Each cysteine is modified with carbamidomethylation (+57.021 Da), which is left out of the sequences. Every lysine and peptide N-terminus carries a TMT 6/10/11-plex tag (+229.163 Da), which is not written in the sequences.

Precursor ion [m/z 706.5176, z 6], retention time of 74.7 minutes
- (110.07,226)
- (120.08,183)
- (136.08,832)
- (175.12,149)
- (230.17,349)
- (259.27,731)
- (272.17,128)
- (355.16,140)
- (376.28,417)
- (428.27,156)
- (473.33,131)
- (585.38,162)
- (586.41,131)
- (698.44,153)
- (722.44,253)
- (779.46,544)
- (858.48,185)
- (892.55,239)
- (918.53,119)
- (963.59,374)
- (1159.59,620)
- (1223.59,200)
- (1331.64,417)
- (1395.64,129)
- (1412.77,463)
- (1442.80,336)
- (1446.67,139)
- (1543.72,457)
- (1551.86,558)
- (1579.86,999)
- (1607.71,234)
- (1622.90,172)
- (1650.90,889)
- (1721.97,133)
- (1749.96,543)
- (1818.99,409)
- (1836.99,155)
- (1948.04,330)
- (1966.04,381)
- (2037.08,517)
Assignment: LIEHGIAIGHGDHAVSEALYLSDPDGNGIEM[Oxidation]YADRPR (prob. 90%)
PTMs: oxidation on M31
Intensity explained: 71%
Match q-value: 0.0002
From protein: Catechol-2,3-dioxygenase (catE, P54721)
Organism: Bacillus subtilis
Measured neutral mass: 4233.062 Da
Residues whose order the peaks leave open: L1-E3, I8-D12, L19-N27, G28-D34
Peak labels:
175.12  y1
272.17  y2
428.27  y3
1223.59  y10
585.38  b3
722.44  b4
779.46  b5
892.55  b6
963.59  b7
1442.80  b12
1579.86  b13
1650.90  b14
1749.96  b15
1836.99  b16
1966.04  b17
2037.08  b18
1159.59  y10-CH4SO
1818.99  b16-H2O
1948.04  b17-H2O
1551.86  a13
1622.90  a14
1721.97  a15
110.07  immonium H
136.08  immonium Y
230.17  cleaved tag

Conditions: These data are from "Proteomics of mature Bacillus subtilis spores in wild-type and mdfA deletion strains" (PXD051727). Sample origin: Bacillus subtilis PY79. Digestion protease: trypsin. Instrument | Orbitrap Fusion.